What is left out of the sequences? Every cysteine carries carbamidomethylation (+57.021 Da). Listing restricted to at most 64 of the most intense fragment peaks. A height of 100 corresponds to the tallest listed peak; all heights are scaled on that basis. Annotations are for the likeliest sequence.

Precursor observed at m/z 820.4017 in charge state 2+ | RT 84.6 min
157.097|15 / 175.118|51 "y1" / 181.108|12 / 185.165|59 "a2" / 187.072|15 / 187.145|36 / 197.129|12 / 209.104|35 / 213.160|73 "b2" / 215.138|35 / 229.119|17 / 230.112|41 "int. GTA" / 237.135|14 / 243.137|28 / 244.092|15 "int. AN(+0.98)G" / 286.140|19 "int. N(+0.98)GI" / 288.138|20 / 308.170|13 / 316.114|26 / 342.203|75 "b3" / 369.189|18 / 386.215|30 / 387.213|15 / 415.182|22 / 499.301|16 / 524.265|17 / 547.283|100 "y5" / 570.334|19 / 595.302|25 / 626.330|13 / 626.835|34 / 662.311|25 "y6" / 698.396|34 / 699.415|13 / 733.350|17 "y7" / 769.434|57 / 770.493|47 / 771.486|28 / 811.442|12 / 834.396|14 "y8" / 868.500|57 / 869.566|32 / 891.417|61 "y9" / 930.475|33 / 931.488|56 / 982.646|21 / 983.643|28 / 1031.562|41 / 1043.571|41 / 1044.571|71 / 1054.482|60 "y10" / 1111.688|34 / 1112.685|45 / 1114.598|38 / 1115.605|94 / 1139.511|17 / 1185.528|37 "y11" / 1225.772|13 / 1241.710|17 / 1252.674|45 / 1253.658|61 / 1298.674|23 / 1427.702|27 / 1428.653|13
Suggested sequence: IVELMYGTAN(+0.98)GISDR (prob. 99%)
Mods: deamidation on N10
Elemental formula: C70H114N18O25S
Monoisotopic mass: 1638.7923 Da
Explained intensity: 30%
Backbone bonds with an ion: 10 of 14
Species: Cupriavidus metallidurans

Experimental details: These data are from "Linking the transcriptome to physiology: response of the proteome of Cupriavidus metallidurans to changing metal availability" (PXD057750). Sample origin: Cupriavidus metallidurans CH34. Sample details: medium: Tris-buffered mineral salt medium with sodium gluconate. Digestion of the proteins employed trypsin. Fragmentation was carried out by HCD, with Orbitrap Exploris 480 as the instrument.